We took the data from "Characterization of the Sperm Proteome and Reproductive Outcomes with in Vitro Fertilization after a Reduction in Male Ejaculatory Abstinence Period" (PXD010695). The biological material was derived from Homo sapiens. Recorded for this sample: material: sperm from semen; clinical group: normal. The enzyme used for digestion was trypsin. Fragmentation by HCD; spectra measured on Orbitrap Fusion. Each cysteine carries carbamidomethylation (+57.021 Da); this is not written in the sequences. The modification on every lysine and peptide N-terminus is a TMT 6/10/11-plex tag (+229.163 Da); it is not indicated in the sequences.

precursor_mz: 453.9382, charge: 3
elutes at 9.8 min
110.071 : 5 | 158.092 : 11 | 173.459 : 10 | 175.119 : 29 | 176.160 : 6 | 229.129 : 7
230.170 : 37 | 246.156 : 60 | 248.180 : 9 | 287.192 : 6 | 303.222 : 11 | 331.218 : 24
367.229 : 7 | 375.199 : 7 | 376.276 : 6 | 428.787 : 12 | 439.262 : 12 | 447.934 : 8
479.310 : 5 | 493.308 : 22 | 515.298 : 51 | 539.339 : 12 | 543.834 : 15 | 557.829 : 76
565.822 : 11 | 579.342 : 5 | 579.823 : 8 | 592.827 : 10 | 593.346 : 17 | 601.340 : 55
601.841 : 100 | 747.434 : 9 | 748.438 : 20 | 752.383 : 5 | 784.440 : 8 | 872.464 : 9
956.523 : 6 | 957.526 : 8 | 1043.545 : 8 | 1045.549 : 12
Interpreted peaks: y1 +R at 175.119, y2 +A at 246.156, y3 +E at 375.199, y7²⁺ at 515.298, b1 +T at 331.218, b4²⁺ +PAK at 428.787, b5²⁺ +E at 493.308, b6²⁺ +E at 557.829, b7²⁺ +A at 593.346, y1-NH3 at 158.092, y2-NH3 at 229.129, a1 at 303.222, p-H2O³⁺ at 447.934, PAKEE internal at 784.440, tag ion at 230.170
Potential peptides:
1. TPAKEEAR, probability 99%
PTMs: only the fixed ones
Formula: C53[13C]8H104N14[15N]2O18
Intensity explained: 51%
Source protein: Neurofilament heavy polypeptide (NEFH, P12036)